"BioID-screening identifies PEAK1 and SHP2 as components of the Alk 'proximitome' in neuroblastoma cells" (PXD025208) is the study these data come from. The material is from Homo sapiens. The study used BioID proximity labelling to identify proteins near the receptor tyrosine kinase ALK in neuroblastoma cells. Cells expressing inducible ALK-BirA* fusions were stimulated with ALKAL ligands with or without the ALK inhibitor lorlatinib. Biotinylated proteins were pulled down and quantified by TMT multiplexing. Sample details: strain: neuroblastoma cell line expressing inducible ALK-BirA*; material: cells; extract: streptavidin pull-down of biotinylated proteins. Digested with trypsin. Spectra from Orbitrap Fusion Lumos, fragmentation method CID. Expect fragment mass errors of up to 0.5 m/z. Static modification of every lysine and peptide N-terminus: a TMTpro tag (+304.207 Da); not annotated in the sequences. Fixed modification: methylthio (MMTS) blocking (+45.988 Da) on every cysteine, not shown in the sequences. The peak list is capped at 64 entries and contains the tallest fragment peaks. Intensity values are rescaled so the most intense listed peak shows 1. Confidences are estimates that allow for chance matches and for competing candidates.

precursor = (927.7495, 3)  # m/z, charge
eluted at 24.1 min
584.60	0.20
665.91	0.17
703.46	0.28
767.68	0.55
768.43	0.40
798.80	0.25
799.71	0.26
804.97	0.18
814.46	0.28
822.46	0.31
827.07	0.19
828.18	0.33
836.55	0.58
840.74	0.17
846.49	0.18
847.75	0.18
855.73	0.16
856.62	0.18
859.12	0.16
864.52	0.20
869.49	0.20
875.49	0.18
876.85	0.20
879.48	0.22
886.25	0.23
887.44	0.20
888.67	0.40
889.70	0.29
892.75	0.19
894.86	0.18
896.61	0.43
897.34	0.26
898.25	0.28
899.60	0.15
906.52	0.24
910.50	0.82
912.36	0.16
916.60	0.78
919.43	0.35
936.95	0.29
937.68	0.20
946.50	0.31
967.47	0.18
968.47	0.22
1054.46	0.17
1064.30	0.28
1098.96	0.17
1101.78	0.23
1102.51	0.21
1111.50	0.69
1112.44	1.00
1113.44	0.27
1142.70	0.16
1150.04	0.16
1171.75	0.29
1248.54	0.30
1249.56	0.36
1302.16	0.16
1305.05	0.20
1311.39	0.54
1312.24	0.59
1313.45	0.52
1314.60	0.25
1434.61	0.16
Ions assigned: 665.91 is y20^3 or b11-H2O^2 | 703.46 is b12^2 | 767.68 is b13^2 | 798.80 is y16^2 | 827.07 is b14-H2O^2 | 864.52 is b15^2 | 886.25 is y18^2 | 906.52 is b7-H2O | 910.50 is y9 | 967.47 is y10 | 1054.46 is y11 | 1101.78 is b20^2 | 1111.50 is y12 | 1248.54 is y13
Peptide: HGSGSGHSSSYGQHGSGSGWSSSSGR 90%
Mods: only the fixed ones
Formula: C106[13C]7H166N38[15N]2O43
Calculated monoisotopic mass: 2780.2208 Da
Intensity explained: 24%
Precursor neutral mass: 2780.227 Da
Order not shown by the fragments: H1-S8, Y11-G12, S18-W20, S21-R26